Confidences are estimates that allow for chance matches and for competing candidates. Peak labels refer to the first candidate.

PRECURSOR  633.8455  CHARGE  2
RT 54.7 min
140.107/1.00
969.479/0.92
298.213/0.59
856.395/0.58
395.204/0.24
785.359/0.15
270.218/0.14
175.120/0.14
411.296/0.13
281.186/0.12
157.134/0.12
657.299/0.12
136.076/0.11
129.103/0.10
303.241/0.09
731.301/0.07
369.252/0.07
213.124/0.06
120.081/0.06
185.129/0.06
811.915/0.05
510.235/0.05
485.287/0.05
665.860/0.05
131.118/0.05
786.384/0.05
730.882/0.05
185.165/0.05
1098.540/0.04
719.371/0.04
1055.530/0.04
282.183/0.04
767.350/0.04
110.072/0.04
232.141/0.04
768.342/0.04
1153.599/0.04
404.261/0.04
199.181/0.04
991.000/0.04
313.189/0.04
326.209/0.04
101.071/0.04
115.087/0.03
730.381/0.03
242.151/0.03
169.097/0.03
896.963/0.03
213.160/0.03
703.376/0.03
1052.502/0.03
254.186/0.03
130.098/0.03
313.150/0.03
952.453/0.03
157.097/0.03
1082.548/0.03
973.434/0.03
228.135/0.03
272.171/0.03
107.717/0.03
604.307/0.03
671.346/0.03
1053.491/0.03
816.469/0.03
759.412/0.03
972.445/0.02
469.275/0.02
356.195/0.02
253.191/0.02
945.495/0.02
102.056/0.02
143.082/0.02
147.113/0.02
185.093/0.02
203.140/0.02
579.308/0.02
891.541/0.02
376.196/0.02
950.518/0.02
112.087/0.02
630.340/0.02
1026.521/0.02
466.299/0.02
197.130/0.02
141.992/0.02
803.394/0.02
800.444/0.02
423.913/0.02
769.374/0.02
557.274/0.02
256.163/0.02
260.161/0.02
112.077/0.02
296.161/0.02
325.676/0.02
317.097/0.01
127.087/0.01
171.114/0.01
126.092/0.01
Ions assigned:
m/z 101.071: Q immonium
m/z 112.087: R-NH3 immonium
m/z 120.081: F immonium
m/z 136.076: Y immonium
m/z 157.134: int LA-CO
m/z 175.120: y(1)
m/z 185.129: int LA
m/z 232.141: y(2)
m/z 270.218: a(2)
m/z 281.186: b(2)-NH3
m/z 298.213: b(2)
m/z 313.189: int LAQ
m/z 369.252: int K(+56.03)LA
m/z 395.204: y(3)
m/z 411.296: b(3)
m/z 510.235: y(4)
m/z 657.299: y(5)
m/z 767.350: y(6)-H2O
m/z 785.359: y(6)
m/z 856.395: y(7)
m/z 952.453: y(8)-NH3
m/z 969.479: y(8)
m/z 1153.599: y(9)
Potential peptides:
* LK(+56.03)LAQFDYGR (confidence 90%)
Formula: C59H91N15O16
Calculated monoisotopic mass: 1265.6768 Da
Matched intensity: 54%
Measured neutral mass: 1265.676 Da
Residues the ladder does not order: none

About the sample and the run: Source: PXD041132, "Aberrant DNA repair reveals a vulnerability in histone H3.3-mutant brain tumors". Derived from Homo sapiens. Sample details: strain: U2OS; material: cells (histone gel bands from total extract). Proteins were proteolysed with trypsin. Mass spectrometer Q Exactive HF, fragmentation HCD.